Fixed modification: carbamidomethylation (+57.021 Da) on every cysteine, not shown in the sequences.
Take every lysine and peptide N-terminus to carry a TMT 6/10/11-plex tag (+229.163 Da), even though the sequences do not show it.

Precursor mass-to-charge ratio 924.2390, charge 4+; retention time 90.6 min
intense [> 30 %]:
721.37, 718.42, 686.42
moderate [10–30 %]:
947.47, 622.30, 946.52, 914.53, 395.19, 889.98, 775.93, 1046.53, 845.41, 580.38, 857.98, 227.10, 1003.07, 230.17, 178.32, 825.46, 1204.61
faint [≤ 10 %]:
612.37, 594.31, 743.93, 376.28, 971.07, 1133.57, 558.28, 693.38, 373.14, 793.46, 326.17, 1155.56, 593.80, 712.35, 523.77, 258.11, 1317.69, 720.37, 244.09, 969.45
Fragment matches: 721.37 b4, 718.42 y8^2+, 686.42 y8-CH4SO^2+, 947.47 b6, 622.30 b3, 946.52 y12^2+, 914.53 y12-CH4SO^2+, 889.98 y11^2+, 775.93 y9^2+, 1046.53 b7, 580.38 y6-CH4SO^2+, 857.98 y11-CH4SO^2+, 227.10 int PE, 1003.07 y13^2+, 230.17 intact tag, 825.46 y10^2+, 1204.61 b9, 612.37 y6^2+, 594.31 a3, 743.93 y9-CH4SO^2+, 376.28 y1, 971.07 y13-CH4SO^2+, 1133.57 b8, 693.38 a4, 373.14 int DQE, 793.46 y10-CH4SO^2+, 326.17 int VPE, 258.11 int QE, 1317.69 b10, 244.09 int DQ
Match: DNYVPEVSALDQEIIEVDPDTKEM(+15.99)LK
Estimated confidence: very high
Mass error: -1.2 ppm | Share of listed intensity explained: 86% | Bond coverage: 15 of 25 | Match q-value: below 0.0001 | Source protein: Small ribosomal subunit protein eS17 (RPS17, P08708) | Residues: 82-107 | Measured neutral mass: 3692.927 Da

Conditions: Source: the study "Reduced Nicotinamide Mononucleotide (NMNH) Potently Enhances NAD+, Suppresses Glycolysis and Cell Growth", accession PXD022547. Organism(s): Homo sapiens. Sample details: material: cultured cells. The peptides come from proteins digested with trypsin. The fragmentation method was HCD, and the measurements were made on Orbitrap Fusion Lumos.